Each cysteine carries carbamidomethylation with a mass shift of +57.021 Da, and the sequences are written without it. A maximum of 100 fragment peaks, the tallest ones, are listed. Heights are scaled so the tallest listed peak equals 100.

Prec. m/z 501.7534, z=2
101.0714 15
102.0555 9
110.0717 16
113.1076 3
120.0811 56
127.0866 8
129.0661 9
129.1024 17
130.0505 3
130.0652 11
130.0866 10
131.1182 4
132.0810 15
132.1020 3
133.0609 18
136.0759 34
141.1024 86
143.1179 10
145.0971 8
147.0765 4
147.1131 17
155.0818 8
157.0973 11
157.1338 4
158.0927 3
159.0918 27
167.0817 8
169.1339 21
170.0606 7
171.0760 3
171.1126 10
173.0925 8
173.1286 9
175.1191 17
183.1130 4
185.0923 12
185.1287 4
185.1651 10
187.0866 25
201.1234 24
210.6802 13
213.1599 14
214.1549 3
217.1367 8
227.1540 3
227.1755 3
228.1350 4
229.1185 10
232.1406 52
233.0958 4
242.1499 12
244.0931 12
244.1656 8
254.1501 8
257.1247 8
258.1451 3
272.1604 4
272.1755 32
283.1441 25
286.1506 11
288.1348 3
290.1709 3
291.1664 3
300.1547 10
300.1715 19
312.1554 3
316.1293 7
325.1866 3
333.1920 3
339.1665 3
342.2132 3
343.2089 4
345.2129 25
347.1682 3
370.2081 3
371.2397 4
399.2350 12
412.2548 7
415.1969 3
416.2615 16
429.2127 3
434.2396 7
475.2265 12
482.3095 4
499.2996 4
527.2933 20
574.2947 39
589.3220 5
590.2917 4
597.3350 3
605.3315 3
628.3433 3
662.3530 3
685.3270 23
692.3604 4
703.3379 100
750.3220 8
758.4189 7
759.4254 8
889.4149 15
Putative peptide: LWEVQDGR (99%)
Modified residues: none
Elemental formula: C44H67N13O14
Calculated monoisotopic mass: 1001.4930 Da
Error: -0.8 ppm
Explained intensity: 31%
Cleavages seen: 7 of 7
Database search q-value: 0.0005
Source protein: UMP-CMP kinase 2, mitochondrial (CMPK2, Q5EBM0)
Residues: 176-183
Organism: Homo sapiens
Fragment ions:
- 175.1191: y1
- 232.1406: y2
- 347.1682: y3
- 475.2265: y4
- 574.2947: y5
- 703.3379: y6
- 889.4149: y7
- 300.1715: b2
- 429.2127: b3
- 158.0927: y1-NH3
- 685.3270: y6-H2O
- 272.1755: a2
- 415.1969: internal WEV
- 101.0714: immonium Q
- 102.0555: immonium E
- 159.0918: immonium W

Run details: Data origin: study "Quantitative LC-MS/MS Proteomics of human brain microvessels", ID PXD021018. The sample was obtained from Homo sapiens. Recorded for this sample: material: brain microvessels; extract: tryptic peptides (FASP). Proteins were subjected to digestion with trypsin. Measured on Q Exactive HF (HCD).